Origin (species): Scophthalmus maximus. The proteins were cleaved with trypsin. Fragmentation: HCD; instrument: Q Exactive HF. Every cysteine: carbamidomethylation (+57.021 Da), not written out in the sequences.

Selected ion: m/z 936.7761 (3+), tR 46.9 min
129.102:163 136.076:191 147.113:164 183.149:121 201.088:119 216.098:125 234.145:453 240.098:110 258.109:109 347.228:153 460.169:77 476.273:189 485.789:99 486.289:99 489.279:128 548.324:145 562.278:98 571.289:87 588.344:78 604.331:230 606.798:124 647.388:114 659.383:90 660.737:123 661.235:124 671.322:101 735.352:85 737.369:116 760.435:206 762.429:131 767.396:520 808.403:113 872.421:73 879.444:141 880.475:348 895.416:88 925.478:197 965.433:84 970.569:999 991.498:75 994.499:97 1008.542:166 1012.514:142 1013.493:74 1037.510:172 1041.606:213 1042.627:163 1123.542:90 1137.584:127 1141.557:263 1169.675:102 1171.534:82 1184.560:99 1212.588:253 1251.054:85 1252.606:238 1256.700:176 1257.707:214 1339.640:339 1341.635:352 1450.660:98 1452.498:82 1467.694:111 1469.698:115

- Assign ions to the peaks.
  147.113 [y1+], 234.145 [y2+], 347.228 [y3+], 476.273 [y4+], 604.331 [y5+], 767.396 [y6+], 880.475 [y7+], 1008.542 [y8+], 1137.584 [y9+], 1252.606 [y10+], 1339.640 [y11+], 1467.694 [y12+], 548.324 [b5+], 647.388 [b6+], 925.478 [b8+], 1012.514 [b9+], 1141.557 [b10+], 571.289 [b10++], 1212.588 [b11+], 606.798 [b11++], 1341.635 [b12+], 671.322 [b12++], 1469.698 [b13+], 735.352 [b13++], 129.102 [y1-H2O+], 991.498 [y8-NH3+], 1450.660 [y12-NH3+], 994.499 [b9-H2O+], 1123.542 [b10-H2O+], 562.278 [b10-H2O++], 201.088 [internal-EA], 216.098 [internal-QS], 240.098 [internal-EQ-H2O], 258.109 [internal-EQ], 460.169 [internal-EQSD], 136.076 [immonium Y]

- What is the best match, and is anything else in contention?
  VPTHIVDYSEAEQSDEQLYQEISK
Estimated probability: 0.99